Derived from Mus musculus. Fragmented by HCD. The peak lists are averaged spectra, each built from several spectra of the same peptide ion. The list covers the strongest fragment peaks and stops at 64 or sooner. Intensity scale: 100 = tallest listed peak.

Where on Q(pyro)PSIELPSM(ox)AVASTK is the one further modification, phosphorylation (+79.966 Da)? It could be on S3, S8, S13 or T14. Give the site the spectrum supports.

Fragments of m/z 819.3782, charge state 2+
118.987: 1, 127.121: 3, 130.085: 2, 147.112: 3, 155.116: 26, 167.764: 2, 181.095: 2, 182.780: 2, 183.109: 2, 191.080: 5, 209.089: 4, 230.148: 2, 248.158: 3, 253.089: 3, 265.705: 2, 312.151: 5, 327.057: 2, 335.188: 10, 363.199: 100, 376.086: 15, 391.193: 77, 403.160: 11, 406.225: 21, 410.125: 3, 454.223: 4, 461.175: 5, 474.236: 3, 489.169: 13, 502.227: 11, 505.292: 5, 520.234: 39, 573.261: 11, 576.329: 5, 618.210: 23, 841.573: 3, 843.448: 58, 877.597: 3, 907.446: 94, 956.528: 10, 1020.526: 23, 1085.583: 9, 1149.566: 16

The peptide is Q(pyro)PS(ph)IELPSM(ox)AVASTK; the site is S3. Looking at b5 at 618.210, y9 at 907.446 and y10 at 1020.526, the match is with S3, not with S8. b5 at 618.210, y9 at 907.446 and y10 at 1020.526 can be explained by S3 but not by S13. On the basis of b5 at 618.210, y9 at 907.446 and y10 at 1020.526, the site that fits is S3, not T14.

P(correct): 99%
Peak labels: 907.446 -> y9, 391.193 -> b4-98, 843.448 -> y9-64, 520.234 -> b5-98, 618.210 -> b5, 1020.526 -> y10, 406.225 -> y4, 1149.566 -> y11, 376.086 -> b3, 489.169 -> b4, 403.160 -> internal-PSM(ox)A, 573.261 -> internal-PSM(ox)AVA, 502.227 -> internal-PSM(ox)AV, 335.188 -> y3, 956.528 -> y10-64, 1085.583 -> y11-64, 576.329 -> y6, 191.080 -> b2-18, 461.175 -> a4, 505.292 -> y5, 454.223 -> y9(2+), 209.089 -> b2, 410.125 -> internal-S(ph)IE, 248.158 -> y2, 147.112 -> y1, 230.148 -> y2-18, 181.095 -> a2, 130.085 -> y1-17